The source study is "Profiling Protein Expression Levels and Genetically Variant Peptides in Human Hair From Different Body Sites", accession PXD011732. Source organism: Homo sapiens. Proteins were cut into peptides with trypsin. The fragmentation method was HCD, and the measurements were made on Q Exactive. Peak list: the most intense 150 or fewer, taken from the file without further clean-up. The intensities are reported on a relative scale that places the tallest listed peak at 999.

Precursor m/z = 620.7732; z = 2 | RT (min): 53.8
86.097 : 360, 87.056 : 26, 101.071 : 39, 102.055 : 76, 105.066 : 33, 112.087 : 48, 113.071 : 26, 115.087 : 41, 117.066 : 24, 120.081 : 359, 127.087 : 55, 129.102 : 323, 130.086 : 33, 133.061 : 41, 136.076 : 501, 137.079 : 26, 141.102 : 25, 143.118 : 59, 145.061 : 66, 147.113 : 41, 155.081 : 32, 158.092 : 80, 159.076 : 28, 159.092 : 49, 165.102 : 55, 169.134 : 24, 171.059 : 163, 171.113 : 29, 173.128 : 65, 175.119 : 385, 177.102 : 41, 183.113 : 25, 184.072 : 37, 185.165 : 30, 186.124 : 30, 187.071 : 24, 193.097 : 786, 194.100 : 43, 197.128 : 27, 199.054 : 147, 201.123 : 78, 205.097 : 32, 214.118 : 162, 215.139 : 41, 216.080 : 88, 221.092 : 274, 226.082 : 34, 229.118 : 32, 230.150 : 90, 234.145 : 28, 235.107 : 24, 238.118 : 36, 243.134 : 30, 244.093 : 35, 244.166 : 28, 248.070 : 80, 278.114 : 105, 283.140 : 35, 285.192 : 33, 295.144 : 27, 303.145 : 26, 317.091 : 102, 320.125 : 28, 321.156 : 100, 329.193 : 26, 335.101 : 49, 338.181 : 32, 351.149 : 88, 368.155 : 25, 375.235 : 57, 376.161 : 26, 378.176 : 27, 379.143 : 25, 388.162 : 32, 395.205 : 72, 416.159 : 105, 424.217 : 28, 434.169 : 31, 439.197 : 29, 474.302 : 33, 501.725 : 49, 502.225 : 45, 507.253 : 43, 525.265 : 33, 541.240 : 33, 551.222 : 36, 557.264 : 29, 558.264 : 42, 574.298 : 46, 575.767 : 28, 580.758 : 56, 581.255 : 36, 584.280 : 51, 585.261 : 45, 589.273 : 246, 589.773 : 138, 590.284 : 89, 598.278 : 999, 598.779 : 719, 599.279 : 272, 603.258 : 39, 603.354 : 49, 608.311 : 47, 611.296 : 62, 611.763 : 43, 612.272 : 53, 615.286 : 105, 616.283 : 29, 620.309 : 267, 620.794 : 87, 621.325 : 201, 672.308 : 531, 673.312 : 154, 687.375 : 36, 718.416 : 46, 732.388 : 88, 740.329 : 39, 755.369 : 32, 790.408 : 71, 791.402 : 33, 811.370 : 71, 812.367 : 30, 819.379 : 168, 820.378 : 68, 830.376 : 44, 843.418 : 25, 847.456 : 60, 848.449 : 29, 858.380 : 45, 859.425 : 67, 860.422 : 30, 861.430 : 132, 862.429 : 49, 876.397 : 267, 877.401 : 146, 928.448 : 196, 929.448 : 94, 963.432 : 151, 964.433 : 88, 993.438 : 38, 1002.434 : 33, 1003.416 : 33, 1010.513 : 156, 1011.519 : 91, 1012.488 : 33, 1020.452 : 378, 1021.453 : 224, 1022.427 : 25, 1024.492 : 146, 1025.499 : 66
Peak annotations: 175.119 [y1]; 338.181 [y2]; 395.205 [y3]; 558.264 [y4]; 615.286 [y5]; 672.308 [y6]; 819.379 [y7]; 876.397 [y8]; 963.432 [y9]; 1020.452 [y10]; 221.092 [b2]; 278.114 [b3]; 158.092 [y1-NH3]; 321.156 [y2-NH3]; 378.176 [y3-NH3]; 541.240 [y4-NH3]; 1002.434 [y10-H2O]; 1003.416 [y10-NH3]; 501.725 [y10-H2O(2+)]; 551.222 [b6-H2O]; 193.097 [a2]; 611.763 [precursor-H2O(2+)]; 117.066 [int(GS-CO)]; 145.061 [int(GS)]; 177.102 [int(GF-CO)]; 205.097 [int(GF)]; 112.087 [Imm-R-NH3]; 120.081 [Imm-F]; 136.076 [Imm-Y]; 137.079 [Imm-Y 13C]; 194.100 [a2 13C]; 502.225 [y10-H2O(2+) 13C]; 673.312 [y6 13C]; 820.378 [y7 13C]; 877.401 [y8 13C]; 964.433 [y9 13C]; 1021.453 [y10 13C]
Best hit: GYGSGFGGYGYR - confident, 99%
Precursor error: +0.8 ppm | Taxon: Homo sapiens | Neutral mass: 1239.532 Da